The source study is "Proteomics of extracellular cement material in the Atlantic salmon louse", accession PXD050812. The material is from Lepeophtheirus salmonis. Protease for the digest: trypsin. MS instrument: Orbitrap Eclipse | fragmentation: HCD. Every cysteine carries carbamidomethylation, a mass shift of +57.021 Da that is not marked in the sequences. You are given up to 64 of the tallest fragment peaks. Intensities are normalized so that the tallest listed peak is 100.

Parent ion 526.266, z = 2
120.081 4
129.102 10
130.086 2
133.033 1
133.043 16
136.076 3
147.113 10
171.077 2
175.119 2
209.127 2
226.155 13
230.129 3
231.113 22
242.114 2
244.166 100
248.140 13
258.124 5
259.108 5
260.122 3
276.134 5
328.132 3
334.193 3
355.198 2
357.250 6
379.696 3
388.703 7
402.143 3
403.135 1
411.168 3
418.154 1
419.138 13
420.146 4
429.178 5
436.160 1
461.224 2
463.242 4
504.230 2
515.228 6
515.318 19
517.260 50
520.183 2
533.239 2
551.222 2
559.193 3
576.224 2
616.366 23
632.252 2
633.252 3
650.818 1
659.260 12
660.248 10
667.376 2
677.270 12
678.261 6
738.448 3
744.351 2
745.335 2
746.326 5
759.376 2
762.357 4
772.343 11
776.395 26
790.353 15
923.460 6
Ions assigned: [(147.11, "y1 +K"), (244.17, "y2 +P"), (357.25, "y3 +I"), (515.32, "y5 +GT"), (616.37, "y6 +T"), (776.40, "y7 +C"), (388.70, "y7 2+"), (923.46, "y8 +F"), (276.13, "b2 +QF"), (436.16, "b3 +C"), (129.10, "y1-H2O"), (130.09, "y1-NH3"), (226.16, "y2-H2O"), (759.38, "y7-NH3"), (379.70, "y7-H2O 2+"), (258.12, "b2-H2O"), (259.11, "b2-NH3"), (418.15, "b3-H2O"), (419.14, "b3-NH3"), (520.18, "b4-NH3"), (576.22, "b5-H2O"), (677.27, "b6-H2O"), (678.26, "b6-NH3"), (790.35, "b7-H2O"), (248.14, "a2"), (517.26, "prec-H2O 2+"), (242.11, "int TGT-H2O"), (260.12, "int TGT"), (120.08, "immonium F"), (133.04, "immonium C(cam)")]
Plausible peptides:
  QFCTGTIPK (almost certain)
Modifications: only the fixed ones | Share of listed intensity explained: 74% | Bond coverage: 7 of 8 | Order not shown by the fragments: G5-T6